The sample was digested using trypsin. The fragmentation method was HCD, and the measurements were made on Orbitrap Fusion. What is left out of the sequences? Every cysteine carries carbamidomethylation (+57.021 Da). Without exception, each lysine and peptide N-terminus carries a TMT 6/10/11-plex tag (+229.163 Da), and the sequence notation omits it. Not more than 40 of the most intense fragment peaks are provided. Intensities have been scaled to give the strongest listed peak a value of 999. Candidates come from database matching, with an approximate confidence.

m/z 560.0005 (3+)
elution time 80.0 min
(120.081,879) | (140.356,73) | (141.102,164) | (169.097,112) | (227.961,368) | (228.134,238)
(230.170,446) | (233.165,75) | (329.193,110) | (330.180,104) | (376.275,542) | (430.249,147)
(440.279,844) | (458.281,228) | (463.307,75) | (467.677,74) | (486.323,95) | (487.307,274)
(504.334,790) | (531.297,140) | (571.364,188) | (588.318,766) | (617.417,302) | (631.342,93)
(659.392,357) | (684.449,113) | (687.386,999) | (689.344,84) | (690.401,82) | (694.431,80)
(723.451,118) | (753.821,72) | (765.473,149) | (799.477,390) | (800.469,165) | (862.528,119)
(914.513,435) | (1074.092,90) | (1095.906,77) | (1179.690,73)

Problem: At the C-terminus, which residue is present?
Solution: K, lysine.

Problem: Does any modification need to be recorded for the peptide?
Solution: No, none to report.

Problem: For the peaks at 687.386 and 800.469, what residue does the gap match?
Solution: gap=113.083; residue=leucine or isoleucine (L/I); residue mass=113.084

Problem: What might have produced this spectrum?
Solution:
1. AETGVLNFLQK [0.99]

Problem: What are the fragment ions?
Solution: 120.081 imm F, 228.134 int. LN, 230.170 tag ion, 376.275 y_1, 430.249 b_2, 486.323 y_2-H2O, 487.307 y_2-NH3, 504.334 y_2, 531.297 b_3, 588.318 b_4, 617.417 y_3, 659.392 a_5, 687.386 b_5, 800.469 b_6, 914.513 b_7

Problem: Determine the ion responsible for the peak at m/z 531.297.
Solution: At m/z 531.297: b_3, corresponding to the first 3 residues (AET), charge 1+.

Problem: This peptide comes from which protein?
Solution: Tripeptidyl-peptidase 2 (TppII, Q9V6K1), residues 106 to 116.

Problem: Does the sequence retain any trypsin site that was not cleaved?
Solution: No.